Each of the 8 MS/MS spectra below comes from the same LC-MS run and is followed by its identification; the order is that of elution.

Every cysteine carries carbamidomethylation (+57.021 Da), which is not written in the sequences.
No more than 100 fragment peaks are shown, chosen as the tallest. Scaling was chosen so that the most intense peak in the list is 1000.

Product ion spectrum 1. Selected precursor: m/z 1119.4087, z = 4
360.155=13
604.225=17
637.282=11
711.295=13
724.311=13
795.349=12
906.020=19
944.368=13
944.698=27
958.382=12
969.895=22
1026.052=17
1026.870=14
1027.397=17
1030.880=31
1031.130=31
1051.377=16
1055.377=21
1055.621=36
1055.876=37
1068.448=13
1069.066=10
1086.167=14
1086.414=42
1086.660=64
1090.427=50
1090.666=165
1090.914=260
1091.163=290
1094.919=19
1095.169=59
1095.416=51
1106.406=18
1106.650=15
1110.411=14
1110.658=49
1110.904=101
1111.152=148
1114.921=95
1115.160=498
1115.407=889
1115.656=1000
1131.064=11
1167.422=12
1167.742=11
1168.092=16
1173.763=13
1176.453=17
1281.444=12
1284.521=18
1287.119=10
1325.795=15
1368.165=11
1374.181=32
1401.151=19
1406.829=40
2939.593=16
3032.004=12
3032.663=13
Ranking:
#1 QKPFDEDDS[Phospho]EEEDDNNHHCDHNHEHSESGEASSSNDSK | 90%
Error: -1.6 ppm | Explained intensity: 65% | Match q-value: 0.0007 | Taxon: Arabidopsis thaliana
Matched peaks: y6 637.282; y14++ 711.295; y7 724.311; y8 795.349; y24+++ 906.020; y25+++ 944.368; y25+++ M+1 944.698; b8-NH3 958.382; y18++ 969.895; y19++ 1027.397; y36++++ 1055.377; y36++++ M+1 1055.621; y36++++ M+2 1055.876; y11 1068.448; precursor-H3PO4++++ 1094.919; precursor-H3PO4++++ M+1 1095.169; precursor-H3PO4++++ M+2 1095.416; precursor-H2O++++ 1114.921; precursor-NH3++++ 1115.160; precursor-NH3++++ M+1 1115.407; precursor-NH3++++ M+2 1115.656; y30+++ 1167.422; y13 1284.521; y33+++ 1287.119; y36+++ 1406.829

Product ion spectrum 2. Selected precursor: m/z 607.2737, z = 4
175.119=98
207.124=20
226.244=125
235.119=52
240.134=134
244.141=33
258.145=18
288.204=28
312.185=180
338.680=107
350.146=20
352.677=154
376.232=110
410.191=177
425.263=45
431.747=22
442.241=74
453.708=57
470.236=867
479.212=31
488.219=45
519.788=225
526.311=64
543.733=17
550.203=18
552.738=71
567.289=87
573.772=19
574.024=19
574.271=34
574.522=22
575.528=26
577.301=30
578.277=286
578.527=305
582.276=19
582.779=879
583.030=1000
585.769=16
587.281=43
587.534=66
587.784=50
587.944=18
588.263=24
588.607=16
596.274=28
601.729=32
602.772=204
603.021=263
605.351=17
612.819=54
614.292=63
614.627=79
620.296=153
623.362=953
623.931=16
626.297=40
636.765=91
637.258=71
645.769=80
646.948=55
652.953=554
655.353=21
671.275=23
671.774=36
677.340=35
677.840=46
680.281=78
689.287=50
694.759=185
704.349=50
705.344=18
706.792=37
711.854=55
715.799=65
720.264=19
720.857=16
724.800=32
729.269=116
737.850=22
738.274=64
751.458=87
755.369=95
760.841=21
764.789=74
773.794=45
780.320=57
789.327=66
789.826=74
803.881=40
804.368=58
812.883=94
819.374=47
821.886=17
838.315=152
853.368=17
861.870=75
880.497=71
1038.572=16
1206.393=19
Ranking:
#1 RSPEPHDSS[Phospho]EADSAEKPTHIR | 95%
Error: -0.1 ppm | Explained intensity: 78% | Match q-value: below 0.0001
Matched peaks: y1 175.119; internal PH-CO 207.124; internal PH 235.119; internal EK-H2O 240.134; b2 244.141; internal EK 258.145; y2 288.204; y5++ 312.185; internal PHD 350.146; b6++ 352.677; y6++ 376.232; b7++ 410.191; y3 425.263; y7-H2O++ 431.747; a4 442.241; b8++ 453.708; b4 470.236; b9-H3PO4++ 488.219; y9++ 519.788; y4 526.311; b10-H3PO4++ 552.738; b5 567.289; y10++ 577.301; precursor-H3PO4++++ 582.779; precursor-H3PO4++++ M+1 583.030; b11-H3PO4++ 588.263; b10++ 601.729; precursor-H2O++++ 602.772; precursor-NH3++++ 603.021; y5-H2O 605.351; y11++ 612.819; y5 623.362; b12-H3PO4++ 645.769; y17+++ 652.953; y12++ 677.340; y12++ M+1 677.840; b13-H3PO4++ 689.287; b12++ 694.759; b6 704.349; y13-H3PO4++ 711.854; b14-H3PO4++ 724.800; b13-H2O++ 729.269; b13++ 738.274; y6 751.458; y14-H3PO4++ 755.369; y13++ 760.841; b14-H2O++ 764.789; b14++ 773.794; b15-H3PO4++ 789.327; b15-H3PO4++ M+1 789.826; y15-H3PO4++ 812.883; b7 819.374; b15++ 838.315; b16-H3PO4++ 853.368; y15++ 861.870; y7 880.497; y9 1038.572

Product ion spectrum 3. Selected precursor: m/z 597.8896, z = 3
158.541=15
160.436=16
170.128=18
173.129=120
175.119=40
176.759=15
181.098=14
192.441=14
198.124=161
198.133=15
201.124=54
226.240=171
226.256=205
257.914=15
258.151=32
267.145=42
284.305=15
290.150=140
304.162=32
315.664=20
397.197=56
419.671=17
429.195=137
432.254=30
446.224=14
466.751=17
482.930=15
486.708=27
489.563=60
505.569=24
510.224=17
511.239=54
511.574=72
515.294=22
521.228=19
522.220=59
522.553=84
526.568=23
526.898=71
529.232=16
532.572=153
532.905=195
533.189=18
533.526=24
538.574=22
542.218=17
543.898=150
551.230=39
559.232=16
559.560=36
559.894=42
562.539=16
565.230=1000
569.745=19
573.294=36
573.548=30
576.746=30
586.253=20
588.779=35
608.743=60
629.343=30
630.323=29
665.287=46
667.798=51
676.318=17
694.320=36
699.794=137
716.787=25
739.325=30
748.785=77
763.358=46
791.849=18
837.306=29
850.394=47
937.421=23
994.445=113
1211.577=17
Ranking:
#1 S[Phospho]KS[Phospho]LDEDYDM[Oxidation]KER | 99%
Error: -0.1 ppm | Explained intensity: 46% | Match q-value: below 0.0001
Matched peaks: y1 175.119; b2-H3PO4 198.124; y4-CH4SO++ 258.151; y4++ 290.150; y2 304.162; y6-CH4SO++ 397.197; y6++ 429.195; y3 432.254; y7++ 486.708; y4-CH4SO 515.294; y8++ 551.230; precursor-H3PO4+++ 565.230; y9-CH4SO++ 576.746; y9++ 608.743; y5-CH4SO 630.323; y10++ 665.287; y5 694.320; y11-H3PO4++ 699.794; y11-CH4SO++ 716.787; y11++ 748.785; b7-H3PO4 837.306

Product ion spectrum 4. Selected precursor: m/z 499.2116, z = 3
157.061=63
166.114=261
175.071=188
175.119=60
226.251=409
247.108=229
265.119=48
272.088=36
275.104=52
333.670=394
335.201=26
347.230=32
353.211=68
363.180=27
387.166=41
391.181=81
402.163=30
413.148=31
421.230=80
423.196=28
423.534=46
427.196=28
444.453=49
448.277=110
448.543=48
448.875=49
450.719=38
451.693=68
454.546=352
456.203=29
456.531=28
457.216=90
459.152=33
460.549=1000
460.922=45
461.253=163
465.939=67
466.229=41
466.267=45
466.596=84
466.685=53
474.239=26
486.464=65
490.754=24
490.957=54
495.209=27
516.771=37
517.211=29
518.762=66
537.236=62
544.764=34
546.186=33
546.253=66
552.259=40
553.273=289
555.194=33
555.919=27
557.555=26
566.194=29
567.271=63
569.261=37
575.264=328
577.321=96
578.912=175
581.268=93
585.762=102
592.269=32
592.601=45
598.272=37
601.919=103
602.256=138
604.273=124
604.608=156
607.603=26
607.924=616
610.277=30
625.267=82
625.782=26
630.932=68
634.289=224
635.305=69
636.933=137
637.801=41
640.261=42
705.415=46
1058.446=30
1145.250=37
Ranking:
#1 EYS[Phospho]DSEKETSLK | 90%
Error: +0.2 ppm | Explained intensity: 13% | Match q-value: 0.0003
Matched peaks: a2 265.119; b2-H2O 275.104; y3 347.230; y6++ 353.211; y4 448.277; y8++ 461.253; y9++ 518.762; y10-H3PO4++ 553.273; b9-H2O++ 566.194; y5 577.321; y10++ 602.256; y6 705.415

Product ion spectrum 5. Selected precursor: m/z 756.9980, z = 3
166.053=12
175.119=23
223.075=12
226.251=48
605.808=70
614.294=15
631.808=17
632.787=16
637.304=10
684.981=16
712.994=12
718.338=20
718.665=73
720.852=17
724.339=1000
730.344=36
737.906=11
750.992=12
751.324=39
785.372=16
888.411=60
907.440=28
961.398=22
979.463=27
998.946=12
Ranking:
#1 FNS[Phospho]RDETEFRPSPAHNER | 90%
Error: +0.5 ppm | Explained intensity: 78% | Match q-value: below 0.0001
Matched peaks: y1 175.119; y10++ 605.808; y15+++ 614.294; b10-H3PO4++ 632.787; y12++ 720.852; precursor-H3PO4+++ 724.339; precursor-H2O+++ 750.992; precursor-NH3+++ 751.324; y13++ 785.372; y8 907.440; b8-H3PO4 961.398; b17-H3PO4++ 998.946

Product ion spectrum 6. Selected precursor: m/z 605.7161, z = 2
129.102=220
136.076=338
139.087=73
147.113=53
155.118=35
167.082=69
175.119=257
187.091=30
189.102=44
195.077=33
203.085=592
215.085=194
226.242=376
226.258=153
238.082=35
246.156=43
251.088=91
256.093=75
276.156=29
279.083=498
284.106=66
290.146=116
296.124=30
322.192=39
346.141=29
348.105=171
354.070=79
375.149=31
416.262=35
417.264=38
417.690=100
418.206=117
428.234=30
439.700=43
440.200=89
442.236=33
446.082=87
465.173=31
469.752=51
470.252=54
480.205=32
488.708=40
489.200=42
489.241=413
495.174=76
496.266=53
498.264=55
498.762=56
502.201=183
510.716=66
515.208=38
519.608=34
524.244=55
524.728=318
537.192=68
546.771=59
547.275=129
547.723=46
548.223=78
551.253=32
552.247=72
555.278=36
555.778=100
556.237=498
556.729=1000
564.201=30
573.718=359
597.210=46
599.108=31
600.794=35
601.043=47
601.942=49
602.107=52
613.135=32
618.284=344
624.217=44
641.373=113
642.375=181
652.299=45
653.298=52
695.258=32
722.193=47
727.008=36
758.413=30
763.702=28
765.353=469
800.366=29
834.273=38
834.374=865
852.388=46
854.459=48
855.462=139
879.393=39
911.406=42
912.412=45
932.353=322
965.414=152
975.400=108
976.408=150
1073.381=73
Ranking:
#1 M[Oxidation]MS[Phospho]FEAQDR | 98%
Error: -1.6 ppm | Explained intensity: 47% | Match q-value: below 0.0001
Matched peaks: y1 175.119; b2-CH4SO 215.085; a2 251.088; b2 279.083; y2 290.146; b3-H3PO4 348.105; y7-H3PO4++ 417.690; y3 418.206; b3 446.082; y4 489.241; b4-H3PO4 495.174; precursor-H3PO4++ 556.729; precursor-CH4SO++ 573.718; precursor-NH3++ 597.210; y5 618.284; b5-H3PO4 624.217; b6-H3PO4 695.258; b5 722.193; y6 765.353; y7-H3PO4 834.374; y7 932.353; y8-H3PO4 965.414

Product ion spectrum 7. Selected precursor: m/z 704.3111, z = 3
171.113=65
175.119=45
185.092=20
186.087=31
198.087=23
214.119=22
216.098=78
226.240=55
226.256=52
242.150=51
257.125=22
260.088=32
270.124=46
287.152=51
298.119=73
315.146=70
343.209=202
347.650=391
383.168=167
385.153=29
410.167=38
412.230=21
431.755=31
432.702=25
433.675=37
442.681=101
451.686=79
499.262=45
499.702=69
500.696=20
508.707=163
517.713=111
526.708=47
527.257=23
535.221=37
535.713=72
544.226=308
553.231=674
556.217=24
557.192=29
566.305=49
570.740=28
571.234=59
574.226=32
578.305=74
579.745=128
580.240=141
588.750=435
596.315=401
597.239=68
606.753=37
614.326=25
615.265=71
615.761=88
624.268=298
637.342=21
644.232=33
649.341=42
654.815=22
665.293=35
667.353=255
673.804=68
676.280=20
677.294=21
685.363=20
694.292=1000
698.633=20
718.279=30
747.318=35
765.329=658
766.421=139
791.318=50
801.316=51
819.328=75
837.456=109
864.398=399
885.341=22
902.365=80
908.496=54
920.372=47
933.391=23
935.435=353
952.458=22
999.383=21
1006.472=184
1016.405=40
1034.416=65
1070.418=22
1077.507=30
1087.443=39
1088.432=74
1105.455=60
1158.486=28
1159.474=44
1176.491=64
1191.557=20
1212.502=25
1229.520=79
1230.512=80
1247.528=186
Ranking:
#1 QWSGDSGTTNAAAVAPSS[Phospho]PAR | 95%
#2 QWSGDSGTTNAAAVAPS[Phospho]SPAR | 5%
Same sequence; the site is what is uncertain.
Error: -0.1 ppm | Explained intensity: 62%
Matched peaks for the first candidate: internal AV 171.113; y1 175.119; internal PS 185.092; internal NA 186.087; internal TN-H2O 198.087; internal AAA 214.119; internal TN 216.098; internal AAV 242.150; internal NAA 257.125; internal SGD 260.088; a2 287.152; b2-NH3 298.119; b2 315.146; y3 343.209; y6++ 347.650; y7++ 383.168; b3-NH3 385.153; y4-H3PO4 412.230; y8++ 432.702; y5-H3PO4 499.262; b5-H2O 556.217; b5 574.226; y6-H3PO4 596.315; y5 597.239; b6-NH3 644.232; y7-H3PO4 667.353; y6-H2O 676.280; y6 694.292; precursor-NH3+++ 698.633; b7 718.279; y7-H2O 747.318; y7 765.329; y8-H3PO4 766.421; b8-H2O 801.316; b8 819.328; y9-H3PO4 837.456; y8 864.398; b9-H2O 902.365; y10-H3PO4 908.496; b9 920.372; y9 935.435; y10 1006.472; b10-H2O 1016.405; b10 1034.416; y11 1077.507; b11-H2O 1087.443; b11-NH3 1088.432; b11 1105.455; b12-H2O 1158.486; b12-NH3 1159.474; b12 1176.491; y12 1191.557; b13-H2O 1229.520; b13-NH3 1230.512; b13 1247.528

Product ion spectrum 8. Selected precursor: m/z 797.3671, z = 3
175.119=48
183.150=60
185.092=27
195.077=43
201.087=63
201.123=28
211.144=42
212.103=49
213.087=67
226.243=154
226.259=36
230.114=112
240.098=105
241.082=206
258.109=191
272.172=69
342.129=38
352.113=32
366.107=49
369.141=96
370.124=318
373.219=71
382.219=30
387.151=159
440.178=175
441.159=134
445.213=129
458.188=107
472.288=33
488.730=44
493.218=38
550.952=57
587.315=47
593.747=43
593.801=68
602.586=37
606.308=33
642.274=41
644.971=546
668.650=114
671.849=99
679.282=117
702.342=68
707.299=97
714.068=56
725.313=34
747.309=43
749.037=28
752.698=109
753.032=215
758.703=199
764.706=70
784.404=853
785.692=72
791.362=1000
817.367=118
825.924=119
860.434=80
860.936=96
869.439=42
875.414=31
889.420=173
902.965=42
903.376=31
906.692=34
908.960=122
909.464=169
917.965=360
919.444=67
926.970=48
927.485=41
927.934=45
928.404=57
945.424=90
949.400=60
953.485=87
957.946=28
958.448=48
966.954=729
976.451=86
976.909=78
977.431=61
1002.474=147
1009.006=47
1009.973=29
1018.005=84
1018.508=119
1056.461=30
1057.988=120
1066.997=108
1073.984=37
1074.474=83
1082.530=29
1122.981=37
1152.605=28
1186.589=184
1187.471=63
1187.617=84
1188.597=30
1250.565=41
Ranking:
#1 QEEAPST[Phospho]PQRPLSPLGEACSR | 98%
Error: +2.6 ppm | Explained intensity: 65% | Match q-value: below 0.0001
Matched peaks: y1 175.119; internal PL-CO 183.150; internal PS 185.092; internal EA 201.087; internal LS 201.123; internal PL 211.144; a2 230.114; b2-H2O 240.098; b2-NH3 241.082; b2 258.109; internal PST[Phospho] 366.107; b3-H2O 369.141; b3-NH3 370.124; internal PQR 382.219; b3 387.151; b4-H2O 440.178; b4-NH3 441.159; y8++ 445.213; b4 458.188; y9++ 488.730; y4 493.218; b10-H2O++ 593.747; y11++ 593.801; b6 642.274; y18+++ 668.650; y12++ 671.849; y6 679.282; b7-H3PO4 725.313; precursor-H3PO4+++ 764.706; y14++ 784.404; precursor-H2O+++ 791.362; y15-H3PO4++ 825.924; y16-H3PO4++ 869.439; y8 889.420; y17-H3PO4++ 917.965; y18-H3PO4++ 953.485; y17-H2O++ 957.946; y9-H2O 958.448; y17++ 966.954; y9 976.451; y18++ 1002.474; y19-H3PO4++ 1018.005; y19-H3PO4++ M+1 1018.508; b19-NH3++ 1056.461; y19-H2O++ 1057.988; y19++ 1066.997; y20-H3PO4++ 1082.530; y11 1186.589; b10-NH3 1187.471

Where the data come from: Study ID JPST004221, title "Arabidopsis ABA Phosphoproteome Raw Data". The sample under study is from Arabidopsis thaliana. Sample conditions: strain: Col-0; genotype: wild type; material: shoot; treatment: abscisic acid (ABA); dose: 50 µM; time: 90 min; extract: phosphopeptide enrichment (HAMMOC). Protease for the digest: trypsin. Spectra from Q Exactive, fragmentation method HCD.